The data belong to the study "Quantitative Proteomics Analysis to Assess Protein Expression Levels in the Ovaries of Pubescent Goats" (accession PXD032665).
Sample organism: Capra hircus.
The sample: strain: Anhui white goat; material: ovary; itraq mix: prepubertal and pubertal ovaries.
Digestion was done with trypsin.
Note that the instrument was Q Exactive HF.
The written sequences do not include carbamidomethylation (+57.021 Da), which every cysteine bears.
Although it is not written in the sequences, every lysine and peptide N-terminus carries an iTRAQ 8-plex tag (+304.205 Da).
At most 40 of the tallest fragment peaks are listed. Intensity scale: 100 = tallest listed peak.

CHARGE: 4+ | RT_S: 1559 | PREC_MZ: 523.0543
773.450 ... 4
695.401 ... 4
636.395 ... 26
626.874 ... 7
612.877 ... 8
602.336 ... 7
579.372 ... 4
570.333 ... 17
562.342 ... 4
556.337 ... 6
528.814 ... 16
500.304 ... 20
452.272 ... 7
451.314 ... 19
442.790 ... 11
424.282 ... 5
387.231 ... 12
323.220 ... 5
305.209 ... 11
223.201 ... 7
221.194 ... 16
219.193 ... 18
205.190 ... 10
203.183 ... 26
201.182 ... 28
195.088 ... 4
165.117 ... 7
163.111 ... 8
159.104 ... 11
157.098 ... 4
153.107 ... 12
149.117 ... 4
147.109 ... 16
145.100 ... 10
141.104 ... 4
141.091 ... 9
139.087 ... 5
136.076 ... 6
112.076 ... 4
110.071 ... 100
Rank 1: FKN(deam)GM(ox)LHGQK
Posterior probability: 0.99
Elemental formula: C72[13C]21H153N24[15N]3O24S | Precursor error: -1.8 ppm | Bonds covered: 8 of 9 | Taxon: Capra hircus
Annotation:
immonium H: 110.071
int HG: 195.088
whole tag: 305.209
y4++: 387.231
a1: 424.282
b2++: 442.790
y1: 451.314
b3++: 500.304
b4++: 528.814
y2-NH3: 562.342
y2: 579.372
b5++: 602.336
y3: 636.395
y4: 773.450